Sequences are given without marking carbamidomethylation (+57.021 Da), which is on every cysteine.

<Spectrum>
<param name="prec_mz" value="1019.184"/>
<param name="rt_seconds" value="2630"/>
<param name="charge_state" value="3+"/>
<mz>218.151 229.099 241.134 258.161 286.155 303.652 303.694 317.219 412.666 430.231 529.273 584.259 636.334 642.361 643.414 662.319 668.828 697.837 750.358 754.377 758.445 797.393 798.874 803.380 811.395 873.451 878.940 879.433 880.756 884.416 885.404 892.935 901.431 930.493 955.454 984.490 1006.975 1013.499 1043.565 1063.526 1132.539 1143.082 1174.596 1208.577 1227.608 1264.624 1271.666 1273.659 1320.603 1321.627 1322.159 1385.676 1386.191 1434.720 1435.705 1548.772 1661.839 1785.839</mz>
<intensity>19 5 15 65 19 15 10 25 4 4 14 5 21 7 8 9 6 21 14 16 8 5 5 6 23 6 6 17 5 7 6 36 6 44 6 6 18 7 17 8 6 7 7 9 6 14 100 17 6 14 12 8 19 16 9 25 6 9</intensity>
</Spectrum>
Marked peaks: 218.151 y2 +AK | 317.219 y3 +V | 643.414 y6 +NLV | 758.445 y7 +D | 873.451 y8 +D | 930.493 y9 +G | 1043.565 y10 +I | 1174.596 y11 +M | 1271.666 y12 +P | 636.334 y12 2+ | 1434.720 y13 +Y | 1548.772 y14 +N | 1661.839 y15 +I | 1143.082 y21 2+ | 1321.627 y24 2+ +DIE | 1385.676 y25 2+ +K | 286.155 b2 +WV | 529.273 b4 +KD | 642.361 b5 +I | 662.319 b11 2+ | 697.837 b12 2+ +A | 754.377 b13 2+ +I | 811.395 b14 2+ +N | 892.935 b15 2+ +Y | 1006.975 b17 2+ +PM | 1063.526 b18 2+ +I | 1320.603 b23 2+ | 884.416 b15-NH3 2+ | 258.161 a2 | 1013.499 parent-NH3 3+ | 229.099 int. PM
First choice: WVKDIEETQGHAINYPMIGDDNLVVAK
Chance of being right: 0.99
Mods: none | Molecular formula: C136H211N35O43S | Theoretical neutral mass: 3054.5121 Da | Bond coverage: 19 of 26 | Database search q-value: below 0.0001 | Precursor neutral mass: 3054.530 Da | Residues the ladder does not order: W1-V2, E7-H11, N22-L23, A26-K27

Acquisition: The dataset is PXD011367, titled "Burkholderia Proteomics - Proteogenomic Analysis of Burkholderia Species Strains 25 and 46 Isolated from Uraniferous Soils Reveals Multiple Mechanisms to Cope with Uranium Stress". Sample source (organism): Burkholderia sp. H5.7(2011). The protein sample was treated with trypsin for digestion. MS instrument: Q Exactive.